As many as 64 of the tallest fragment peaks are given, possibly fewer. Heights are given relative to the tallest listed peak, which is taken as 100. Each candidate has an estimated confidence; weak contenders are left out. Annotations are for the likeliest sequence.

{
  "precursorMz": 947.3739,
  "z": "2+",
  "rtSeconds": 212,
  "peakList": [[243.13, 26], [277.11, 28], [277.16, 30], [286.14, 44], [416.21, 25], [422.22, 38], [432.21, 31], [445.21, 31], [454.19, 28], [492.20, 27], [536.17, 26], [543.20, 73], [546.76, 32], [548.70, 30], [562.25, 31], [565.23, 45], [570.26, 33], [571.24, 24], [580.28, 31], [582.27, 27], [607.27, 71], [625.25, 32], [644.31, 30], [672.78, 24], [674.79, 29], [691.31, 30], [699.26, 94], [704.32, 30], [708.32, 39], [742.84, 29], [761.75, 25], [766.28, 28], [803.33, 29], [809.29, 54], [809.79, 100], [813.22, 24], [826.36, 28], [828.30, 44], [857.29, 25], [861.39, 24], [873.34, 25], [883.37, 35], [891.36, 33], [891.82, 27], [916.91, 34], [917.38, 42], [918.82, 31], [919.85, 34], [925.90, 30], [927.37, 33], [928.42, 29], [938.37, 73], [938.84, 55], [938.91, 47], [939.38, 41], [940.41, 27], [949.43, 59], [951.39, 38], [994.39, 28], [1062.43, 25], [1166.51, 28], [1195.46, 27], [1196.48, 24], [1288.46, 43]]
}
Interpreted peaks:
699.26 → y6
828.30 → y7 +E
809.29 → y16^2
277.16 → b2 +LY
607.27 → b6
708.32 → b7 +T
951.39 → b10 +GGE
1195.46 → b12 +DE
938.37 → p-H2O^2
938.84 → p-NH3^2
809.79 → y16^2 isotope
Leading candidate: LYSGGETGGEDEPDSHDE - low

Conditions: Sample from Chaetomium globosum. The sample: material: secretome; medium: Mandels medium with 10 g/L arabinoxylan; extract: streptavidin bead pull-down, tryptic digest. Digested with trypsin. Instrument: timsTOF HT.